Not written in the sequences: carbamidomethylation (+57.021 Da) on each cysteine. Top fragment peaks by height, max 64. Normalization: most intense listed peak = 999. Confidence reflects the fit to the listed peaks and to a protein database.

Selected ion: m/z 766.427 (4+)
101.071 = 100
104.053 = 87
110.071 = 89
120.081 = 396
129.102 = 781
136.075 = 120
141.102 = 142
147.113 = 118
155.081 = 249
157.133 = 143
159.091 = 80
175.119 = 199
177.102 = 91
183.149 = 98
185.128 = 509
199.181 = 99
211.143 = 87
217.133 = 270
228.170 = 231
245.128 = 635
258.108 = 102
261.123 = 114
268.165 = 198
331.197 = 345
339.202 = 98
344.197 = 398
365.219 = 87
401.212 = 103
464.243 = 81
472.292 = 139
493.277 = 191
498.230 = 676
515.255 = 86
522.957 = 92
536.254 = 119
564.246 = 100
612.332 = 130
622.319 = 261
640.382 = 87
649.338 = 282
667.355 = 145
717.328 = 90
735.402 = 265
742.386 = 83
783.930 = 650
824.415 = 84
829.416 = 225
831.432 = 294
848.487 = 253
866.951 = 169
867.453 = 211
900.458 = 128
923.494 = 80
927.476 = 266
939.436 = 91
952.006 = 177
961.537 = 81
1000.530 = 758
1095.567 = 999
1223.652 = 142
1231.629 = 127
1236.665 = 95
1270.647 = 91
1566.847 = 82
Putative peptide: LKEFMPPGLQELIPFVKPAPIEQEPSK
Certainty: 90%
Close rivals: none in contention
Elemental formula: C144H228N32O39S
Calculated mass: 3061.6562 Da
Matched intensity: 48%
Protein: Serine--tRNA ligase, cytoplasmic (SARS1, P49591)
Protein positions: 456-482
Species: Homo sapiens
Order not fixed by the main ion series: L1-M5, P6-G8, L9-Q10, F15-V16, P18-A19, P20-E24, P25-S26
What each peak is:
  1095.567 y10
  129.102 y1-H2O
  783.930 y14++
  344.197 PFV internal
  120.081 imm(F)
  331.197 y3
  649.338 b5
  927.476 y8
  735.402 y13++
  622.319 PPGLQE internal
  268.165 PGL internal
  493.277 PPGLQ internal
  1223.652 y11
  472.292 PFVK internal
  612.332 y11++
  900.458 b8
  536.254 KEFM internal
  147.113 y1
  101.071 imm(Q)
  522.957 y14+++
  1270.647 b11
  640.382 PFVKPA internal
  104.053 imm(M)
  365.219 PPGL internal
  1566.847 y14
  464.243 y8++
  961.537 y17++

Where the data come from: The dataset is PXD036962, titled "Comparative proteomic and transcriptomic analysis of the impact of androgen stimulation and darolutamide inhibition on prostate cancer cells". The sample originates from Homo sapiens. Digested with trypsin. Instrument: Q Exactive Plus, HCD.